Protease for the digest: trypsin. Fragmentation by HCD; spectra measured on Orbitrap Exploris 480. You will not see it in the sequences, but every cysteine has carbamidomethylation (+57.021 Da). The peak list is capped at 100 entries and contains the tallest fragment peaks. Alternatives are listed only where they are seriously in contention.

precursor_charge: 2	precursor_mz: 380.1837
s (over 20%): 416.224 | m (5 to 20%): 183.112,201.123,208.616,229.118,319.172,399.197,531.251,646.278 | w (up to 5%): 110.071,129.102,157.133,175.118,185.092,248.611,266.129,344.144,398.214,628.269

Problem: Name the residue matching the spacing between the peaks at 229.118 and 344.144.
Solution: Here the gap is 115.026, a match for aspartate (D) with its residue mass of 115.027.

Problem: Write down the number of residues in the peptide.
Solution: 7 residues long.

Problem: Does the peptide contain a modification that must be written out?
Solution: No, there is none to report.

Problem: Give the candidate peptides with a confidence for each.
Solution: LDDPGSR
Chance of being right: 99%

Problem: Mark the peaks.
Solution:
y1: 175.118
a2: 201.123
y4++: 208.616
b2: 229.118
y5++: 266.129
y3: 319.172
b3: 344.144
y4-H2O: 398.214
y4-NH3: 399.197
y4: 416.224
y5: 531.251
y6-H2O: 628.269
y6: 646.278

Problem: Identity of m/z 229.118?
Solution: The signal at m/z 229.118 corresponds to b2, namely the first 2 residues (LD), charge 1+.

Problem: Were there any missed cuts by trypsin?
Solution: No, none.

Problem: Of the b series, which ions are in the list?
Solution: b2 and b3.

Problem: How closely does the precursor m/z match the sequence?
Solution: Taking 380.1852 as the calculated m/z, the error equals -4.0 ppm.